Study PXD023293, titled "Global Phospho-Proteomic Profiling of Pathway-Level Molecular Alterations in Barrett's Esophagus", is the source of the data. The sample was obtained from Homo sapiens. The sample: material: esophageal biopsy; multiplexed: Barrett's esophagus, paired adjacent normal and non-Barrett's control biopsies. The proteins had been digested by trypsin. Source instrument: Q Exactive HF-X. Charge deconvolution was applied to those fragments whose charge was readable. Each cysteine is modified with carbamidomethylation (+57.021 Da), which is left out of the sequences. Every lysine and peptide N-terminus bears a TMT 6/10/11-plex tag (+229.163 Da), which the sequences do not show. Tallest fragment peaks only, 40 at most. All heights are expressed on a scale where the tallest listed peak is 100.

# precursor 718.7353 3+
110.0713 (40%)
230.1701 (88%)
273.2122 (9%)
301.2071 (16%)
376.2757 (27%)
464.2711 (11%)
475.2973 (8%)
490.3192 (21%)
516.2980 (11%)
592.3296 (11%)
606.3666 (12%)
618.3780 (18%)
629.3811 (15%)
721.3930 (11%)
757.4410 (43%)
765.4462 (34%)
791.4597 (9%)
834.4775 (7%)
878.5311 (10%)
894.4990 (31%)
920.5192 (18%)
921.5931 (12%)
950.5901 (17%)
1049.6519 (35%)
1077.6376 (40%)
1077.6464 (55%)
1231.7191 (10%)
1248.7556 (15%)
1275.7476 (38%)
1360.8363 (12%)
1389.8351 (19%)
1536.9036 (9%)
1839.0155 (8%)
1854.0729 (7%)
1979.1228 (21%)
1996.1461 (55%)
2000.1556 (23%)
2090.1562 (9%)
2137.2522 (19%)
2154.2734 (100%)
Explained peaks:
ion	m/z
y_1	376.2757
y_3	606.3666
y_4	721.3930
y_5	834.4775
b_3	516.2980
b_4	629.3811
b_5	757.4410
b_6	894.4990
Imm-H	110.0713
tag ion	230.1701
Interpretation: QASIQHIQNAIDTEK
ID confidence: 98%
Modified residues: only the fixed ones
Elemental formula: C87[13C]8H158N24[15N]2O30
Matched intensity: 30%
Order not shown by the fragments: Q1-S3, I7-A10, T13-E14